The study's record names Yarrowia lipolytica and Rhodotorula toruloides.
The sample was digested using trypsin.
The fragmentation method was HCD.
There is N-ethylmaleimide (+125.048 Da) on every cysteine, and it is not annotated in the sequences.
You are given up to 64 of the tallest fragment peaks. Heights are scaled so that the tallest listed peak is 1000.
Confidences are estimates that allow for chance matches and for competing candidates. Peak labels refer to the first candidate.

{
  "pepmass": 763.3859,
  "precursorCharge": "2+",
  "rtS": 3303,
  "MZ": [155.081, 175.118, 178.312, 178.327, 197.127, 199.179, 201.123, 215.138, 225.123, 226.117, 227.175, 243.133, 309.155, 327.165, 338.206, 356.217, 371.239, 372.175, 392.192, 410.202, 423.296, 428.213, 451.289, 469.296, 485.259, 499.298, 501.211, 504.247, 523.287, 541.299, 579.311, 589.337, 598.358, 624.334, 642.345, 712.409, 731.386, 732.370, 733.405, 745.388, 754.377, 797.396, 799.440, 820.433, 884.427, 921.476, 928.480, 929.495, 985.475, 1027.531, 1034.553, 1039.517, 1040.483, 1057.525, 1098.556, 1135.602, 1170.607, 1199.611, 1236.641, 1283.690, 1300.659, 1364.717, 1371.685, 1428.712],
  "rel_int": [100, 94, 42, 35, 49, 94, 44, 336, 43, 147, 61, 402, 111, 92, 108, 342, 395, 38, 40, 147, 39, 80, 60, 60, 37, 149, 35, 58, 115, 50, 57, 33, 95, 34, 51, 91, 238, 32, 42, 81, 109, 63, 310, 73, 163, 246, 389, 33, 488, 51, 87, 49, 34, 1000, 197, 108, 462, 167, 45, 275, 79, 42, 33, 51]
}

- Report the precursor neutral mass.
  1524.757 Da, which is the difference m/z − 1.00728 multiplied by 2.

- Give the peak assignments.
  175.12: y1 +R
797.40: y7
884.43: y8 +S
985.48: y9 +T
1098.56: y10 +I
1199.61: y11 +T
1300.66: y12 +T
1371.69: y13 +A
1428.71: y14 +G
155.08: b2 +PG
226.12: b3 +A
327.17: b4 +T
428.21: b5 +T
541.30: b6 +I
642.35: b7 +T
820.43: y8-CH4SO
921.48: y9-CH4SO
1135.60: y11-CH4SO
1364.72: y14-CH4SO
309.16: b4-H2O
410.20: b5-H2O
523.29: b6-H2O
624.33: b7-H2O
731.39: parent-CH4SO^2
754.38: parent-H2O^2

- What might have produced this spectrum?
  1. PGATTITSSM[Oxidation]LGAFR, very strong, 99%

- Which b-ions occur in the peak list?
  b2, b3, b4, b5, b6 and b7.